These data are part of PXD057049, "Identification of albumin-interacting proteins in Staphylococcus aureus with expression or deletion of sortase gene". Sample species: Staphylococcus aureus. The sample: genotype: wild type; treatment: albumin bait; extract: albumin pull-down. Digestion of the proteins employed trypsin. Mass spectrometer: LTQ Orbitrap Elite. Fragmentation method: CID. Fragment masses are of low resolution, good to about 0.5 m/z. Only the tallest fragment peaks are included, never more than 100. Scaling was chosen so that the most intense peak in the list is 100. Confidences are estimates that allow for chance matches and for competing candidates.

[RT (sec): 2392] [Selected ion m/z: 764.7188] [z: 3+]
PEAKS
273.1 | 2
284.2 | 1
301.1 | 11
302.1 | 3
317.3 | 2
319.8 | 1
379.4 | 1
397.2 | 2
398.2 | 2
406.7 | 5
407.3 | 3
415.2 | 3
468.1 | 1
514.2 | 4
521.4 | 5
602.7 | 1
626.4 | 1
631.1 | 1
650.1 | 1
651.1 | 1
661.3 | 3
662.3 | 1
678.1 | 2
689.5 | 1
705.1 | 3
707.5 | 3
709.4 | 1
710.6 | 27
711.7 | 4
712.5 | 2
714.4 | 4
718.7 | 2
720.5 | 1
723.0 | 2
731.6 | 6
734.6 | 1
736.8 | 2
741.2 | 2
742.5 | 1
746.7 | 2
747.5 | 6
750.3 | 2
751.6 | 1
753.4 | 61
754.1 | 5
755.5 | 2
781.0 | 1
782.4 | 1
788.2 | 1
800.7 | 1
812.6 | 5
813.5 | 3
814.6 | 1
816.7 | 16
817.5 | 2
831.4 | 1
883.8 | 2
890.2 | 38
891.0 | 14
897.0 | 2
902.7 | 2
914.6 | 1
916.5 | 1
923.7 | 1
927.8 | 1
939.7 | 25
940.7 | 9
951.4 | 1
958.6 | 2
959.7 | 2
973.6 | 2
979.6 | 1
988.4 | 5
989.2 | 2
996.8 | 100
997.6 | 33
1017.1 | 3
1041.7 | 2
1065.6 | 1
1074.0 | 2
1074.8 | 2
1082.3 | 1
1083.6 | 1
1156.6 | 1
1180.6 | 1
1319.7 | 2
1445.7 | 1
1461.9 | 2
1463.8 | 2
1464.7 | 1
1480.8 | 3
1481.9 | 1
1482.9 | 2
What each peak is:
812.6,y7
521.4,y9++
731.6,y13++
816.7,y15++
890.2,y16++
939.7,y17++
996.8,y18++
710.6,y19+++
301.1,b2
415.2,b3
514.2,b4
661.3,b5
1480.8,b13
741.2,b13++
1017.1,b18++
273.1,a2
662.3,b5 M+1
1481.9,b13 M+1
Shortlist:
#1 YHNVFGIAAYDNDPLREGIK [0.99]
Formula: C104H154N28O31 | Precursor error: +0.5 ppm | Cleavages seen: 9 of 19 | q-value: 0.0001 | Neutral mass: 2291.135 Da | Residues whose order the peaks leave open: G6-I7, A8-D11, N12-D13, P14-G18, I19-K20